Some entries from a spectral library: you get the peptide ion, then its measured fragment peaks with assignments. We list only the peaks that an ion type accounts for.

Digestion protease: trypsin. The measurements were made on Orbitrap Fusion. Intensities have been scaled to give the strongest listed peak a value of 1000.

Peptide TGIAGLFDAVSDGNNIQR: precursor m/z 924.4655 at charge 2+
(175.12,100) = y1, (242.15,70) = int IQ, (244.16,38) = a3, (272.16,235) = b3, (303.18,129) = y2,
(343.20,97) = b4, (372.22,135) = a5, (382.21,110) = b5-H2O, (400.22,197) = b5, (416.26,64) = y3,
(485.31,217) = a6, (495.29,171) = b6-H2O, (513.30,145) = b6, (642.36,72) = b7-H2O, (660.37,58) = b7,
(701.37,352) = y6, (757.38,64) = b8-H2O, (775.40,78) = b8, (816.39,201) = y7, (846.44,75) = b9,
(903.43,1000) = y8, (915.46,58) = prec-H2O²⁺, (915.95,85) = prec-NH3²⁺, (945.50,64) = b10, (1002.49,439) = y9,
(1073.53,427) = y10, (1171.53,60) = y11-NH3, (1188.56,604) = y11, (1335.63,742) = y12, (1448.71,115) = y13,
(1505.73,222) = y14, (1576.77,81) = y15
Certainty: 99%

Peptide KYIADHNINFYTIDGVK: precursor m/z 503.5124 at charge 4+
(187.14,81) = int TI-CO, (215.14,39) = int TI, (286.14,38) = int IDG, (303.20,247) = y3, (364.69,37) = b6²⁺,
(387.19,51) = int TIDG, (413.20,60) = b7-NH3²⁺, (418.23,322) = y4, (421.71,196) = b7²⁺, (478.25,174) = b8²⁺,
(499.01,43) = prec-H2O⁴⁺, (499.26,40) = prec-H2O⁴⁺ iso1, (526.76,210) = b9-NH3²⁺, (531.31,306) = y5, (535.27,541) = b9²⁺,
(591.31,40) = b5, (599.80,36) = b10-H2O²⁺, (600.30,127) = b10-NH3²⁺, (608.80,1000) = b10²⁺, (614.35,45) = y6-H2O,
(632.36,919) = y6, (681.83,100) = b11-NH3²⁺, (728.37,49) = b6, (777.41,88) = y7-H2O, (778.39,80) = y7-NH3,
(795.42,134) = y7, (842.41,54) = b7, (925.46,63) = y8-NH3, (955.49,46) = b8, (1069.54,61) = b9
Certainty: 99%

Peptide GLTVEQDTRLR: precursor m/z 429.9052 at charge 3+
(143.12,412) = a2, (171.11,94) = b2, (173.13,169) = int TV-CO, (175.12,90) = y1, (183.11,30) = int TV-H2O,
(201.12,74) = int TV, (254.15,31) = b3-H2O, (272.16,26) = b3, (273.18,434) = y4²⁺, (288.20,52) = y2,
(386.21,27) = y6-NH3²⁺, (394.72,108) = y6²⁺, (423.90,67) = prec-H2O³⁺, (450.24,85) = y7-H2O²⁺, (450.73,27) = y7-NH3²⁺,
(459.24,419) = y7²⁺, (508.78,370) = y8²⁺, (528.32,39) = y4-NH3, (545.35,43) = y4, (550.30,43) = y9-H2O²⁺,
(559.30,1000) = y9²⁺, (643.35,33) = y5-NH3, (771.41,33) = y6-NH3, (900.45,72) = y7-NH3
Certainty: 99%

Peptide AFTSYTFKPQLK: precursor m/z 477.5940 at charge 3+
(129.10,323) = y1-H2O, (130.09,121) = y1-NH3, (136.08,432) = imm. Y, (147.11,199) = y1, (161.09,113) = int TS-CO,
(189.09,108) = int TS, (191.12,978) = a2, (219.11,178) = b2, (221.13,73) = int FT-CO, (226.12,101) = int PQ,
(237.12,39) = int YT-CO, (249.12,47) = int FT, (260.20,127) = y2, (265.12,52) = int YT, (276.17,54) = int FK,
(334.14,160) = int TSY-H2O, (339.20,70) = int PQL, (352.15,65) = int TSY, (431.26,170) = y7²⁺, (453.20,73) = int TSYT,
(467.30,71) = y4-H2O, (471.59,54) = prec-H2O³⁺, (485.31,692) = y4, (503.79,59) = y8-H2O²⁺, (512.80,348) = y8²⁺,
(547.31,79) = y9-H2O²⁺, (556.31,397) = y9²⁺, (597.83,161) = y10-H2O²⁺, (606.84,1000) = y10²⁺, (613.40,206) = y5,
(671.36,253) = y11-H2O²⁺, (680.37,112) = y11²⁺, (760.47,343) = y6, (861.52,500) = y7, (1024.58,226) = y8,
(1111.61,88) = y9
Certainty: 99%

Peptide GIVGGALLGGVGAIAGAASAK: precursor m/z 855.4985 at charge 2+
(143.12,81) = a2, (147.11,81) = y1, (171.11,71) = b2, (201.12,142) = y2-NH3, (285.16,63) = int VGGA,
(299.17,76) = int GGAL, (376.22,70) = y4, (427.27,92) = a6, (455.26,159) = b6, (504.28,111) = y6,
(540.35,177) = a7, (550.33,62) = b7-H2O, (568.35,195) = b7, (575.31,165) = y7, (653.43,81) = a8,
(681.43,129) = b8, (688.40,56) = y8, (759.43,100) = y9, (816.45,370) = y10, (972.54,306) = y12,
(1029.56,1000) = y13, (1142.65,478) = y14, (1255.72,173) = y15
Certainty: 99%